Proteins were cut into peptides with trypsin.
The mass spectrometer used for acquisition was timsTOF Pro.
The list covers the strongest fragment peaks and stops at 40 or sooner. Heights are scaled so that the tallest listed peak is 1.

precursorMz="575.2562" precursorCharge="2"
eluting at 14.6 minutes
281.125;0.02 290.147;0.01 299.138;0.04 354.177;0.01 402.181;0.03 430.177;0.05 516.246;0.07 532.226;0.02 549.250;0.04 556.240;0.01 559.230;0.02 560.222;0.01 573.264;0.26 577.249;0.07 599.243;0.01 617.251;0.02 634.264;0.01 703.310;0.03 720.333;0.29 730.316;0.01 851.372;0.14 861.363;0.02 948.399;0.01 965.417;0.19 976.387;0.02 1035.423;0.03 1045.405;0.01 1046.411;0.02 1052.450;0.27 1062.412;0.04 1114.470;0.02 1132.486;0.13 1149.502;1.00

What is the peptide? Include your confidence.
PSNMFGPEDR 99%

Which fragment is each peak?
1149.502 -> precursor+ | 720.333 -> y6+ | 1052.450 -> y9+ | 573.264 -> y5+ | 965.417 -> y8+ | 851.372 -> y7+ | 577.249 -> b5+ | 516.246 -> y4+ | 430.177 -> b4+ | 549.250 -> a5+ | 299.138 -> b3+ | 402.181 -> a4+ | 1035.423 -> y9-NH3+ | 703.310 -> y6-NH3+ | 281.125 -> b3-H2O+ | 559.230 -> b5-H2O+ | 634.264 -> b6+ | 556.240 -> y5-NH3+ | 948.399 -> y8-NH3+ | 290.147 -> y2+ | 560.222 -> b5-NH3+

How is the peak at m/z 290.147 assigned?
The identity of the m/z 290.147 peak is y2+: the last 2 residues (DR), charge 1+.

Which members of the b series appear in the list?
b3, b4, b5 and b6.